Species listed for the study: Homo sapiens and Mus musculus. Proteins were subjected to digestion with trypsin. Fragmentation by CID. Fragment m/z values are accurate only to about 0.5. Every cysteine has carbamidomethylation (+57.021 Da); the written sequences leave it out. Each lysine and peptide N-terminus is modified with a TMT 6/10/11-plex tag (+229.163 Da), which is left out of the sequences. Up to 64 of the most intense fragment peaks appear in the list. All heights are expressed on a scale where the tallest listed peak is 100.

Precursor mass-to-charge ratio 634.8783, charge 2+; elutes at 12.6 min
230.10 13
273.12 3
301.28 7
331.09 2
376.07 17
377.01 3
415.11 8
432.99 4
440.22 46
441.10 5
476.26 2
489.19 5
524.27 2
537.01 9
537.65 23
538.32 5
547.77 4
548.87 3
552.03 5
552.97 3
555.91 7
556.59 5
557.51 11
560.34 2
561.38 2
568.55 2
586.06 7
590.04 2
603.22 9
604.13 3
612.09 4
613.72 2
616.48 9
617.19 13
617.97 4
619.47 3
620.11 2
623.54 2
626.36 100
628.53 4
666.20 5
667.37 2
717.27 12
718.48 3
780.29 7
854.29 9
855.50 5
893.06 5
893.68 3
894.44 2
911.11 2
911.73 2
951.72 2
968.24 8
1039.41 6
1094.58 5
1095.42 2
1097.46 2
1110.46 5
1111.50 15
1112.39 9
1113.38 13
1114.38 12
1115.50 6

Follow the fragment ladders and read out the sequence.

The precursor at m/z 634.8783, charge 2+, has a neutral mass of 1267.742 Da.

The y series is read from the C-terminus and starts from water plus a proton (19.018):
y1 376.07: +357.05 = K(+229.16)
y2 489.19: +113.12 = L/I
y3 603.22: +114.03 = N
y4 717.27: +114.05 = N
y5 854.29: +137.02 = H
Between the last y ion and the whole peptide (MH+): 414.46 = a gap (could be A + N, or G + Q, after taking off the terminal +229.16, in either order)

b fragments, read from the N-terminus, starting with one proton (1.007):
b2 415.11: +414.10 = a gap (could be A + N, or G + Q, after taking off the terminal +229.16, in either order)
b3 552.03: +136.92 = H
b4 666.20: +114.17 = N
b5 780.29: +114.09 = N
Subtracting water and the last b ion from MH+: 470.45 = a gap (could be K(+229.16) + L/I, in either order)

Putting the steps together: <gap 414.10>HNNLK. This is not a full sequence. I and L are not distinguished.

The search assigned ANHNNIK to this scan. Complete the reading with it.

- (tmt)-AN: calculated 414.243, observed 414.10
Whole peptide: calculated 1267.740 Da, measured 1267.742.

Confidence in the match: 0.98
Fragment ions:
| m/z | ion |
|---|---|
| 273.12 | a1 |
| 376.07 | y1 |
| 377.01 | y1+i |
| 415.11 | b2 |
| 489.19 | y2 |
| 524.27 | a3 |
| 552.03 | b3 |
| 552.97 | b3+i |
| 603.22 | y3 |
| 604.13 | y3+i |
| 666.20 | b4 |
| 667.37 | b4+i |
| 717.27 | y4 |
| 780.29 | b5 |
| 854.29 | y5 |